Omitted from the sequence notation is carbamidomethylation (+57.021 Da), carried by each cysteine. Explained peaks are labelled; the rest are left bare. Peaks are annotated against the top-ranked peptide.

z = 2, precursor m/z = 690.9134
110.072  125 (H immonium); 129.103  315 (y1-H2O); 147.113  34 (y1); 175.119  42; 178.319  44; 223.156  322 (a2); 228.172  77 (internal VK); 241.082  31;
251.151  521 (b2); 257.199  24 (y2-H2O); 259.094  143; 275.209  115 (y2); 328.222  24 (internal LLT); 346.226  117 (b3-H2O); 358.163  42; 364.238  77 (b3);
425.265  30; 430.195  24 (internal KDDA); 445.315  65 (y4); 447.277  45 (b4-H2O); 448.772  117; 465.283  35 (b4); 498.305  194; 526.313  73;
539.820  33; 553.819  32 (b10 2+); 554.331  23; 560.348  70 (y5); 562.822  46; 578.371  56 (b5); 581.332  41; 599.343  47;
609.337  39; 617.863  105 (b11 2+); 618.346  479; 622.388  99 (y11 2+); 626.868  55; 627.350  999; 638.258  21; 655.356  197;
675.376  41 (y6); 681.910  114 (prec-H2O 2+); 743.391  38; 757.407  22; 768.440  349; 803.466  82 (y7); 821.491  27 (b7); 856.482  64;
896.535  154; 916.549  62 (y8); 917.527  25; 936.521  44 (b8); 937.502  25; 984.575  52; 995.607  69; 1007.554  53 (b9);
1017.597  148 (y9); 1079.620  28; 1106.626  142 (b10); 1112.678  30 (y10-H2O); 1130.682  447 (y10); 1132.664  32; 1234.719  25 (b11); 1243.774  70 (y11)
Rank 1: HLLTLKDDAVKK (almost certain)
Modifications: none
Calculated mass: 1379.8136 Da
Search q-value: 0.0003
Protein match: Something about silencing protein 10 (UTP3, Q9NQZ2)
Protein positions: 324-335
Organism: Homo sapiens
Measured neutral mass: 1379.812 Da

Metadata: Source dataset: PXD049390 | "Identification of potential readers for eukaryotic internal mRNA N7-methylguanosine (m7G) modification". This one is from Homo sapiens. Conditions of this sample: strain: HepG2; material: cell lysate; extract: biotinylated RNA probe streptavidin pull-down; fraction: gel band 04. Protein digestion was performed with trypsin. Instrument for these spectra: Orbitrap Fusion Lumos.